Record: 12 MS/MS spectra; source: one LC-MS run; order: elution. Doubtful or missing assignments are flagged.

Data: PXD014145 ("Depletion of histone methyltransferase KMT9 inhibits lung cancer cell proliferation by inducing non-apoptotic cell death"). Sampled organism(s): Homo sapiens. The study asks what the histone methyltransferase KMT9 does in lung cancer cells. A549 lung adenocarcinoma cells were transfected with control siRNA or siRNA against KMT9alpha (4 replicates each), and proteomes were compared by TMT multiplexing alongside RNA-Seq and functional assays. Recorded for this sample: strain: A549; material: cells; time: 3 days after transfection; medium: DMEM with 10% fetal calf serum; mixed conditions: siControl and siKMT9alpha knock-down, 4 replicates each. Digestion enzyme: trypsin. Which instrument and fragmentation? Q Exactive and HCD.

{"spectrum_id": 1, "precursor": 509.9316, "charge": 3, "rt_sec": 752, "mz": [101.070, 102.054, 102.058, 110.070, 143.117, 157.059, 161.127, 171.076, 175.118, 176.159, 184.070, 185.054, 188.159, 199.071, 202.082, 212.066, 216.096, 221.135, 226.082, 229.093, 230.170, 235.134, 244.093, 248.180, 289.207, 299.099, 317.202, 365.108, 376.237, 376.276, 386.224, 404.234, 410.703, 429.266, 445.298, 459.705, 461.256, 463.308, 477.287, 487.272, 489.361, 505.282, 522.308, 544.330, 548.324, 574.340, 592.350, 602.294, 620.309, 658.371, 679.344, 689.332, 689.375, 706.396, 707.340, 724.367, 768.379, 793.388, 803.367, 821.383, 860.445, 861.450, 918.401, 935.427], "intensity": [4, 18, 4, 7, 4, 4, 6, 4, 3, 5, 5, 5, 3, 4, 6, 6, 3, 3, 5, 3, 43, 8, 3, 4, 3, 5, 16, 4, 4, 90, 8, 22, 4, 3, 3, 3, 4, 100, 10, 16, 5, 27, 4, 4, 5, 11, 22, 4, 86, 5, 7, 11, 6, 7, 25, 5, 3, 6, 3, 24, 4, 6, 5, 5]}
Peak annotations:
102.05  immonium E
184.07  int SN-H2O
202.08  int SN
216.10  int NE-CO
226.08  int NE-H2O
229.09  int NN
230.17  tag ion
244.09  int NE
289.21  a1
317.20  b1
376.24  a2
376.28  y1
386.22  b2-H2O
404.23  b2
445.30  y2-H2O
463.31  y2
477.29  a3
487.27  b3-H2O
505.28  b3
574.34  y3-H2O
592.35  y3
602.29  b4-H2O
620.31  b4
679.34  a5
689.33  b5-H2O
706.40  y4
707.34  b5
793.39  a6
803.37  b6-H2O
821.38  b6
918.40  b7-NH3
935.43  b7
Proposed peptide: [TMT6plex]-SSTDSNNESK[TMT6plex] selected as M+1
Match confidence: 99%
Modified residues: a TMT 6/10/11-plex tag on the N-terminus and a TMT 6/10/11-plex tag on K10; Neutral mass: 1526.773 Da (M+1 peak)

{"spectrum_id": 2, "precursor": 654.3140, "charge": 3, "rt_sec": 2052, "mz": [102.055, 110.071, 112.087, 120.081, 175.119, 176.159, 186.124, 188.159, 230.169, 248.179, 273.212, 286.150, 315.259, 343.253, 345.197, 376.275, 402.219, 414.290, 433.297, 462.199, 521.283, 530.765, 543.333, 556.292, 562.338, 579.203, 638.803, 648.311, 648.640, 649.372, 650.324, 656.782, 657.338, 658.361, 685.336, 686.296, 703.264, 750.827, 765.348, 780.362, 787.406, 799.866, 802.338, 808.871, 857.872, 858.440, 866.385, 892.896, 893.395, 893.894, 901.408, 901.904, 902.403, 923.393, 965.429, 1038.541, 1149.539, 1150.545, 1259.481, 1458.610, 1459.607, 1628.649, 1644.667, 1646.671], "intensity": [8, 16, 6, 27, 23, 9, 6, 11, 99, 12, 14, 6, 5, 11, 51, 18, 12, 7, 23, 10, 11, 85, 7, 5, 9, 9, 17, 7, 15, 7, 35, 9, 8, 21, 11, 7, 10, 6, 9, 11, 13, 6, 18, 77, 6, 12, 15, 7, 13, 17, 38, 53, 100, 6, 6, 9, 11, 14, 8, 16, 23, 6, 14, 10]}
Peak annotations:
102.06  immonium E
120.08  immonium F
230.17  tag ion
345.20  b1
376.28  y1
402.22  b2
433.30  y2
556.29  b4
562.34  y3
638.80  y10^2
648.31  prec-H2O^3
648.64  prec-NH3^3
649.37  y4
657.34  a5
685.34  b5
780.36  y13^2
799.87  y14-H2O^2
808.87  y14^2
923.39  b7
1038.54  y8
Proposed peptide: [TMT6plex]-DGPGETDAFGNSEGK[TMT6plex] with a sodium ion in place of a proton (+21.982 Da) (unlocalised)
Match confidence: 90%
Neutral mass: 1959.920 Da

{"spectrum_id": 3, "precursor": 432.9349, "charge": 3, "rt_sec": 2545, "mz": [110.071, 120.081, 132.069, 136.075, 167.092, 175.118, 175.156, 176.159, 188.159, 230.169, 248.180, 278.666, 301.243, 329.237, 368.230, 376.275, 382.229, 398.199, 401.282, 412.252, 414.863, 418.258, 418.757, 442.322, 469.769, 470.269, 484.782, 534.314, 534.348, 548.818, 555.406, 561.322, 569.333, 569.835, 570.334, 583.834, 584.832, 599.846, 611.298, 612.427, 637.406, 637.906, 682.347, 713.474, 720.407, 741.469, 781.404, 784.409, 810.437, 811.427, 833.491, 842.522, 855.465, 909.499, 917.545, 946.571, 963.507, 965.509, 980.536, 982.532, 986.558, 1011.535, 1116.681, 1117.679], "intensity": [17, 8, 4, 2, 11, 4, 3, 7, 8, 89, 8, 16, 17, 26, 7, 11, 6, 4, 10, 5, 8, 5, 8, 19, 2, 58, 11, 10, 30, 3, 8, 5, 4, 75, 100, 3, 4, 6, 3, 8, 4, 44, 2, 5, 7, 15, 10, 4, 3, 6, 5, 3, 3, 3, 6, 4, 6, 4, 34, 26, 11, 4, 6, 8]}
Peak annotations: none made
Proposed peptide: unassigned
Neutral mass: 1295.783 Da

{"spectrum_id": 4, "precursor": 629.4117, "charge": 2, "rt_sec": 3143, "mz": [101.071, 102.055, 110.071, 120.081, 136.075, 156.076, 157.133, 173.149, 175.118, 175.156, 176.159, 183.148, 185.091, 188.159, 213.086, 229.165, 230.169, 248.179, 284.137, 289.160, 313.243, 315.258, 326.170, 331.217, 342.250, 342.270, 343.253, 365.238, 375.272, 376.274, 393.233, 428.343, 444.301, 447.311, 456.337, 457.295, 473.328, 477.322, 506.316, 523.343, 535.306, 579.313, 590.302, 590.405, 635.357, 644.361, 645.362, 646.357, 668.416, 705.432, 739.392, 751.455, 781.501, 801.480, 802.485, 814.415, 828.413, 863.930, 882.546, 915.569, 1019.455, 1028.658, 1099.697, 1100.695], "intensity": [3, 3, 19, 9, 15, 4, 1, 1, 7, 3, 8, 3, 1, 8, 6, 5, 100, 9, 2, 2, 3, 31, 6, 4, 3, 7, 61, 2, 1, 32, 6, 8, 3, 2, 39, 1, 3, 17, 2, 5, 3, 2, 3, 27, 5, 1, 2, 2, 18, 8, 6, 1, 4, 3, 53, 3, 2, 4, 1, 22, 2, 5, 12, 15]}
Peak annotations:
185.09  int PD-CO
213.09  int PD
230.17  tag ion
315.26  a1
326.17  int LPD
343.25  b1
376.27  y1
393.23  y5-NH3^2
428.34  a2
456.34  b2
477.32  y2
590.41  y3
668.42  b4
705.43  y4
781.50  b5
802.49  y5
882.55  b6
915.57  y6
Proposed peptide: [TMT6plex]-ILPDITK[TMT6plex]
Match confidence: 99%
Modified residues: a TMT 6/10/11-plex tag on the N-terminus and a TMT 6/10/11-plex tag on K7; Neutral mass: 1256.809 Da

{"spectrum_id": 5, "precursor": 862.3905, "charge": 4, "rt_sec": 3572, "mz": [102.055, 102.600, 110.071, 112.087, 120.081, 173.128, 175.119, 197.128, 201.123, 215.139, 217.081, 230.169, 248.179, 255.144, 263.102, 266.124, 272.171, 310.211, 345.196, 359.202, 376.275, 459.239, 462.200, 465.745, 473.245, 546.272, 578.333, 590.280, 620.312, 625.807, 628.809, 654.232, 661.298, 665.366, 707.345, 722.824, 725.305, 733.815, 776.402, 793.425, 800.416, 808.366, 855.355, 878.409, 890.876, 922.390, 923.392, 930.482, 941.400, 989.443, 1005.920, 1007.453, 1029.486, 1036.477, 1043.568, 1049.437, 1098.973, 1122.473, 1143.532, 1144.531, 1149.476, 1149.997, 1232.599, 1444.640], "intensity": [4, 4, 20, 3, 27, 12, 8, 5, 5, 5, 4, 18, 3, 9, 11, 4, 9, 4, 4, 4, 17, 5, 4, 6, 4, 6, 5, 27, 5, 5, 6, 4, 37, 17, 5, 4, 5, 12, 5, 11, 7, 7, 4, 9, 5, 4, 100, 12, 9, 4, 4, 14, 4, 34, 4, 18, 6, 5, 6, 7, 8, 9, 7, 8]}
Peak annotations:
102.06  immonium E
112.09  immonium R-NH3
120.08  immonium F
173.13  int TV-CO
175.12  y1
197.13  int LT-H2O
201.12  int TV
215.14  int LT
217.08  int SE
230.17  tag ion
255.14  y2-NH3
263.10  int DF
272.17  y2
345.20  b1
359.20  y3
459.24  b2
473.25  y4
546.27  b3
620.31  y5
661.30  b4
707.35  y6
722.82  y13^2
808.37  b5
855.36  y15^2
878.41  y8
890.88  y16^2
923.39  b6
941.40  y17^2
989.44  y9-H2O
1005.92  y18^2
1007.45  y9
1036.48  b7
1049.44  y19^2
1098.97  y20^2
1122.47  y10
1232.60  b9-H2O
1444.64  y13
Proposed peptide: [TMT6plex]-DNSDFDLLTVSETANEPPQDEGNSFNSPR and a sodium ion in place of a proton (+21.982 Da), position not fixed by the fragments
Match confidence: 90%
Neutral mass: 3445.533 Da

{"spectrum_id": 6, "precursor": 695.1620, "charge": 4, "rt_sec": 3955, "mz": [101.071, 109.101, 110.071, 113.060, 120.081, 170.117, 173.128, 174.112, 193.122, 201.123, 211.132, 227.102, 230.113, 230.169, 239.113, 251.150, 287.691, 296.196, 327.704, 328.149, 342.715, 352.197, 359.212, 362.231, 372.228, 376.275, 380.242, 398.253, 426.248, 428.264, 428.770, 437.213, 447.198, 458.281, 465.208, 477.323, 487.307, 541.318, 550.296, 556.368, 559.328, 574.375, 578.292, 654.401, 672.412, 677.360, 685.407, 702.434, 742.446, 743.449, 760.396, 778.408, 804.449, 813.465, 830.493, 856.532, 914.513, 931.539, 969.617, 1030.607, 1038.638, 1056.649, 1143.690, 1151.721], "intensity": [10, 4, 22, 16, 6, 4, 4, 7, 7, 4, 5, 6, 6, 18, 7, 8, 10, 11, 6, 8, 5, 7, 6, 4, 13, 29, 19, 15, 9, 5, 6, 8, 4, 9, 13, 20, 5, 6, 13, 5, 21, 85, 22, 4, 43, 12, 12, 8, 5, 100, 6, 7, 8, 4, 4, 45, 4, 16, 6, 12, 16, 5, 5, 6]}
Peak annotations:
101.07  immonium Q
110.07  immonium H
173.13  int VT-CO
201.12  int VT
227.10  int PE
230.11  int TQ
230.17  tag ion
239.11  int TH
251.15  int HL
287.69  y3^2
328.15  int PET
342.72  y4-H2O^2
352.20  int THL
359.21  b1
376.28  y1
458.28  b2
465.21  int PETH
477.32  y2
541.32  b3-H2O
556.37  y3-H2O
559.33  b3
574.38  y3
578.29  int PETHL
654.40  b4-H2O
672.41  b4
677.36  int PETHLV
685.41  y4-NH3
702.43  y4
743.45  b5
804.45  y12^2
813.47  y5-NH3
830.49  y5
856.53  b6
914.51  y6-NH3
931.54  y6
969.62  b7
1030.61  y7
1038.64  b8-H2O
1056.65  b8
1143.69  y8
1151.72  b9-H2O
Proposed peptide: [TMT6plex]-EVTLALLSLPETHLVTQQPTK[TMT6plex] selected as M+1
Match confidence: 99%
Modified residues: a TMT 6/10/11-plex tag on the N-terminus and a TMT 6/10/11-plex tag on K21; Neutral mass: 2776.619 Da (M+1 peak)

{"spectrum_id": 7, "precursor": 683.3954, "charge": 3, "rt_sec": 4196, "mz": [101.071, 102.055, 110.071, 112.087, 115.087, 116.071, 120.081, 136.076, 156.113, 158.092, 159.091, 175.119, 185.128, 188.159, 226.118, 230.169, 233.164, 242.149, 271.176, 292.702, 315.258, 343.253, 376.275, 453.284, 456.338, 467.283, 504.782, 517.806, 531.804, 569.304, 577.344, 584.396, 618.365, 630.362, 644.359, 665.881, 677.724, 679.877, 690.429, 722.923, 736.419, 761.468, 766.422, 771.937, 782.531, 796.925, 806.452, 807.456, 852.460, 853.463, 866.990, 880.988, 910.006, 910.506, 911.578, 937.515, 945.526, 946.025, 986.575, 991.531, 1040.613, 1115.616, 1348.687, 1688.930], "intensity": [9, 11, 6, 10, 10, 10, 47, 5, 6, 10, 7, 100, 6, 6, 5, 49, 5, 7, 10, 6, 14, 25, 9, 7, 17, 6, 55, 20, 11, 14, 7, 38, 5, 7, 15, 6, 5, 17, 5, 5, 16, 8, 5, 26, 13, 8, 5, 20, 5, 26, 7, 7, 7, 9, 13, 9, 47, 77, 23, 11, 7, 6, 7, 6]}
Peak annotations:
101.07  immonium Q
102.06  immonium E
112.09  immonium R-NH3
120.08  immonium F
158.09  y1-NH3
175.12  y1
185.13  int AL
226.12  int PQ
230.17  tag ion
242.15  int LQ
271.18  y2-NH3
315.26  a1
343.25  b1
456.34  b2
569.30  y10^2
577.34  y5
584.40  b3
677.72  prec-NH3^3
690.43  y6
761.47  y7
782.53  b5
796.93  y14^2
853.46  y15^2
911.58  b6
986.58  y9
1348.69  y12-NH3
Proposed peptide: [TMT6plex]-LLQVVEEPQALAAFLR + a sodium ion in place of a proton (+21.982 Da) (site open)
Match confidence: 90%
Neutral mass: 2047.164 Da

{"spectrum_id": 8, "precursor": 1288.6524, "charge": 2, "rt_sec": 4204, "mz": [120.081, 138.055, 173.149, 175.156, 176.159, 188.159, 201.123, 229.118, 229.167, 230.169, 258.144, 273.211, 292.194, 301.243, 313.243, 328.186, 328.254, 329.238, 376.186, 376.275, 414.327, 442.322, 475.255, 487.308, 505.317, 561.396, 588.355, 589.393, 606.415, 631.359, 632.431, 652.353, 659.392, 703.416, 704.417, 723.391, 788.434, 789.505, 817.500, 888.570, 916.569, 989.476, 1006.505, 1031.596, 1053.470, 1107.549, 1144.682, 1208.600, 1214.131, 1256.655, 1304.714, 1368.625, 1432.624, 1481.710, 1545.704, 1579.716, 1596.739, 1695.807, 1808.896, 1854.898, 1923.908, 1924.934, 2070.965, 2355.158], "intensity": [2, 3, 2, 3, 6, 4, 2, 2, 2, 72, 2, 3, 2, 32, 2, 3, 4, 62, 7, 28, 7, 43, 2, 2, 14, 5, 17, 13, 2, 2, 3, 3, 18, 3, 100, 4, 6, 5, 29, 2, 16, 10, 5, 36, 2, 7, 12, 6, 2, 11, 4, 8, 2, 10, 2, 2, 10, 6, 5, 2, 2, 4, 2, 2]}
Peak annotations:
120.08  immonium F
201.12  int DI-CO
229.12  int DI
230.17  tag ion
301.24  a1
328.19  int DIV
329.24  b1
376.19  int IFD
376.28  y1
414.33  a2
442.32  b2
475.26  int FDIV
487.31  y2-H2O
505.32  y2
561.40  a3
588.36  y3-CH4SO
589.39  b3
652.35  y3
659.39  y4-CH4SO
704.42  b4
723.39  y4
788.43  y5-CH4SO
789.51  a5
817.50  b5
888.57  a6
916.57  b6
1006.51  y6-CH4SO
1031.60  b7
1053.47  y6-NH3
1107.55  y7-CH4SO
1144.68  b8
1208.60  y8-CH4SO
1256.66  prec-CH4SO^2
1304.71  b9
1368.63  y9-CH4SO
1432.62  y9
1481.71  y10-CH4SO
1545.70  y10
1596.74  y11-CH4SO
1695.81  y12-CH4SO
1808.90  y13-CH4SO
1923.91  y14-CH4SO
Proposed peptide: [TMT6plex]-VIFDIVDLC[Carbamidomethyl]TTW[Dioxidation]EAM[Oxidation]EK[TMT6plex]
Match confidence: 85%
Modified residues: a TMT 6/10/11-plex tag on the N-terminus, carbamidomethylation on C9, dioxidation on W12, oxidation on M15 and a TMT 6/10/11-plex tag on K17; Neutral mass: 2575.290 Da

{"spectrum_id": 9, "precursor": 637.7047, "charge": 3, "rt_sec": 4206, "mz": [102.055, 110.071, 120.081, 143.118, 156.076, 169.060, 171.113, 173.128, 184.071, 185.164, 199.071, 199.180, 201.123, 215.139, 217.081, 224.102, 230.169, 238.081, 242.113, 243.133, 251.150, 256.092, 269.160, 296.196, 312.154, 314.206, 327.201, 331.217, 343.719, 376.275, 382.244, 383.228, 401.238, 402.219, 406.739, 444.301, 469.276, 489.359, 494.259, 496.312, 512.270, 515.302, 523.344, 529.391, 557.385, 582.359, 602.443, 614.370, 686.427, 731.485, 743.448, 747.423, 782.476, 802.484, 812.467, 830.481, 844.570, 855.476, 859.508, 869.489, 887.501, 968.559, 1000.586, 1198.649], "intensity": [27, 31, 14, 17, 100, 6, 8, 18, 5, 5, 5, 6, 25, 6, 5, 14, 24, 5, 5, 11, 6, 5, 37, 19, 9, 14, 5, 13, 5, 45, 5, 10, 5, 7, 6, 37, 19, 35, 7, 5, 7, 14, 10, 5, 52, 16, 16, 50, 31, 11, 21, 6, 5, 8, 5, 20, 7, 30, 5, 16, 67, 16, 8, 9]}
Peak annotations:
102.06  immonium E
110.07  immonium H
143.12  int GL-CO
156.08  y1
171.11  int GL
173.13  int SI-CO
199.07  int ES-H2O
201.12  int SI
215.14  int LE-CO
217.08  int ES
230.17  tag ion
243.13  int LE
251.15  y2-H2O
269.16  y2
296.20  int SII-H2O
314.21  int SII
331.22  b1
382.24  y3
401.24  int SIIS
444.30  b2
469.28  y4
529.39  a3
557.39  b3
582.36  y5
686.43  b4
743.45  b5
782.48  y7
802.48  a6
812.47  b6-H2O
830.48  b6
859.51  a7
869.49  b7-H2O
887.50  b7
1000.59  b8
1198.65  b10-H2O
Proposed peptide: [TMT6plex]-TLLEGSGLESIISIIH
Match confidence: 99%
Modified residues: a TMT 6/10/11-plex tag on the N-terminus; Neutral mass: 1910.092 Da

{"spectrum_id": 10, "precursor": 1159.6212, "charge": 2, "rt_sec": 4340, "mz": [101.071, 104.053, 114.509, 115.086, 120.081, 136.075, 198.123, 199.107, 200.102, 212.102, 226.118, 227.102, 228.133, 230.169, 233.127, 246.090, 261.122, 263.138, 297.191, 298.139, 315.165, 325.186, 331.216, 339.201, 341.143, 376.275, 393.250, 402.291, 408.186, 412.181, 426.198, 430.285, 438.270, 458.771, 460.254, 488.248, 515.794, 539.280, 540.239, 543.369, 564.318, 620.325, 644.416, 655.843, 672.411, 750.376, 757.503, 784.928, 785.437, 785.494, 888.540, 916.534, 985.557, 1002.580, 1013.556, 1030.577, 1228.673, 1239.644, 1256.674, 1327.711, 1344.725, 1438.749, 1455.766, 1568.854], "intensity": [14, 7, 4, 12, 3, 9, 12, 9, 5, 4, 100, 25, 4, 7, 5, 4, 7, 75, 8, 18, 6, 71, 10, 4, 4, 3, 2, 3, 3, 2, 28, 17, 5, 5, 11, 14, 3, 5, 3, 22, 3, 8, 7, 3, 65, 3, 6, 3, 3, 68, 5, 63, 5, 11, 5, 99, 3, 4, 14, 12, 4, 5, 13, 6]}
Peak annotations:
101.07  immonium Q
104.05  immonium M
120.08  immonium F
136.08  immonium Y
198.12  int PQ-CO
199.11  int PE-CO
200.10  int AQ
212.10  int NP
226.12  int PQ
227.10  int PE
228.13  int QV
230.17  tag ion
233.13  int YP-CO
246.09  int MN
261.12  int YP
263.14  y2
298.14  int PEA
325.19  int PQV
331.22  b1
339.20  int QLP
341.14  int NPE
402.29  a2
412.18  int NPEA
426.20  y3
430.29  b2
438.27  int LPQV
488.25  int PQVY
539.28  int PEAQL
543.37  b3
644.42  a4
672.41  b4
750.38  y6
757.50  a5
785.49  b5
888.54  a6
916.53  b6
1002.58  a7
1013.56  b7-NH3
1030.58  b7
1228.67  a9
1239.64  b9-NH3
1256.67  b9
1327.71  b10
1438.75  b11-NH3
1455.77  b11
1568.85  b12
Proposed peptide: [TMT6plex]-TVLELMNPEAQLPQVYPF
Match confidence: 99%
Modified residues: a TMT 6/10/11-plex tag on the N-terminus; Neutral mass: 2317.228 Da

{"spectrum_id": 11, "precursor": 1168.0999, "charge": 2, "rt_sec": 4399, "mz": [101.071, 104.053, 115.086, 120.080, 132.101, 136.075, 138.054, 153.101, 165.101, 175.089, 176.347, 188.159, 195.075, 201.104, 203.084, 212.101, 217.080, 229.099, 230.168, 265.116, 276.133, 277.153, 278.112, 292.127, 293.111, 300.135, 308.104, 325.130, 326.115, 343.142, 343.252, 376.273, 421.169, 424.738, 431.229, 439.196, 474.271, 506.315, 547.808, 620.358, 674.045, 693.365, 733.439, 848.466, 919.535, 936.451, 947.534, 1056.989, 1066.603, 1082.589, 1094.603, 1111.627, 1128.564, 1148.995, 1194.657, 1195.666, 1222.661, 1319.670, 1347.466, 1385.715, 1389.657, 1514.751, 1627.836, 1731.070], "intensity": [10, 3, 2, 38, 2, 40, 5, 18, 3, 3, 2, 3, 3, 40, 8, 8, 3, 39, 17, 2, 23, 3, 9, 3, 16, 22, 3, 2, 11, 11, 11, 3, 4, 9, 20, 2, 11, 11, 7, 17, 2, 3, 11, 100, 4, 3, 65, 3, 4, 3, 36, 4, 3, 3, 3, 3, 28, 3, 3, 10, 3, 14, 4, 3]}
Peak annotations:
101.07  immonium Q
104.05  immonium M
120.08  immonium F
132.10  y1
136.08  immonium Y
175.09  int MA-CO
201.10  int PM-CO
203.08  int MA
212.10  int NP
229.10  int PM
230.17  tag ion
265.12  int YE-CO
276.13  int FQ
277.15  int LY
278.11  int YN
292.13  int QY
293.11  int YE
300.14  int PMA
343.14  int NPM
343.25  b1
421.17  int QYE
431.23  y4
439.20  int FQY
506.32  b2
620.36  b3
733.44  b4
848.47  b5
919.54  a6
947.53  b6
1066.60  a7
1094.60  b7
1194.66  a8
1195.67  a8 iso1
1222.66  b8
1385.72  b9
1514.75  b10
1627.84  b11
Proposed peptide: [TMT6plex]-LYNLDVFQYELYNPMAL
Match confidence: 99%
Modified residues: a TMT 6/10/11-plex tag on the N-terminus; Neutral mass: 2334.185 Da

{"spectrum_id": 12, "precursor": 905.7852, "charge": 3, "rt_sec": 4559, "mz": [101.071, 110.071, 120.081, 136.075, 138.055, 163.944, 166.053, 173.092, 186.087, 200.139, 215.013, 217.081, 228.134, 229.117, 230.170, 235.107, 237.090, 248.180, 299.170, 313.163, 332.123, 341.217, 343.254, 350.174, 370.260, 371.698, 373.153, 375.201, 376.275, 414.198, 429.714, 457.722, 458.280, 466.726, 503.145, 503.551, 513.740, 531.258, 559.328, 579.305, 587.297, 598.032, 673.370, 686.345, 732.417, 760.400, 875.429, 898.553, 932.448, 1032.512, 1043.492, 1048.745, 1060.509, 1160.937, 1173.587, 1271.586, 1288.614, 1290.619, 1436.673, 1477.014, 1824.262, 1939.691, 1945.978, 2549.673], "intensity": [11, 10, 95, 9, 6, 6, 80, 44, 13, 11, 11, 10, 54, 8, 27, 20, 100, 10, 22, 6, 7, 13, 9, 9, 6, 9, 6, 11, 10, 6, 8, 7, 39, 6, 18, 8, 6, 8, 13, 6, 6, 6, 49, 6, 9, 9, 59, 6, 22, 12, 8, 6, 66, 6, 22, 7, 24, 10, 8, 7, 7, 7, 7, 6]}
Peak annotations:
101.07  immonium Q
120.08  immonium F
166.05  y1
173.09  y2-CH4SO
186.09  int GQ
200.14  int LN-CO
217.08  int DT
228.13  int LN
229.12  int LD
230.17  tag ion
235.11  int FS
237.09  y2
299.17  int GQL
341.22  int LNL
343.25  b1
350.17  y3
375.20  int FLN
414.20  int DGQL
458.28  b2
559.33  b3
673.37  b4
760.40  b5
875.43  b6
932.45  b7
1032.51  a8
1043.49  b8-NH3
1060.51  b8
1173.59  b9
1271.59  b10-NH3
1288.61  b10
Proposed peptide: [TMT6plex]-LDTNSDGQLDFSEFLNLIGGLAM[Oxidation]
Match confidence: 99%
Modified residues: a TMT 6/10/11-plex tag on the N-terminus and oxidation on M23; Neutral mass: 2714.334 Da